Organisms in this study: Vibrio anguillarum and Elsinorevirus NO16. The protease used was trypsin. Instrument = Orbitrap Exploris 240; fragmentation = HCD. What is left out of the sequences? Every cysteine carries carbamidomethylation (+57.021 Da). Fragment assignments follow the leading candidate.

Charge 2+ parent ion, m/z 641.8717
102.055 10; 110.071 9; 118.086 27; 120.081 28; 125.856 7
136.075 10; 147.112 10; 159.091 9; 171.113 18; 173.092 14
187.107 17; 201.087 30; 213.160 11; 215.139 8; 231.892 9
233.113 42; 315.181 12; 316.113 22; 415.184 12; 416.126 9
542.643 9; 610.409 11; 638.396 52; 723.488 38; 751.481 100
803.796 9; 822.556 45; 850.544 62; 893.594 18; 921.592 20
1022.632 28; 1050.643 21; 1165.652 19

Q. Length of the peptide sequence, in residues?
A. 12 residues long.

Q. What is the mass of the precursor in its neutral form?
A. Result 1281.729 Da; calc: (m/z − 1.00728) × 2.

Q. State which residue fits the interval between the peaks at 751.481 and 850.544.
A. Observed difference: 99.063. Matching residue: valine (V). Residue mass: 99.068.

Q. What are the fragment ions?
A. 118.086 y1; 233.113 y2; 315.181 b3; 638.396 b6; 751.481 b7; 850.544 b8; 921.592 b9; 1050.643 b10; 1165.652 b11; 415.184 y4-H2O; 723.488 a7; 822.556 a8; 893.594 a9; 1022.632 a10; 171.113 VA internal; 173.092 AE-CO internal; 201.087 AE internal; 213.160 IV internal; 316.113 AED internal; 102.055 imm(E)

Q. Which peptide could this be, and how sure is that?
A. ASRPLLIVAEDV
Match confidence: secure

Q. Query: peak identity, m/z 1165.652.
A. m/z 1165.652: b11, the first 11 residues (ASRPLLIVAED), charge 1+.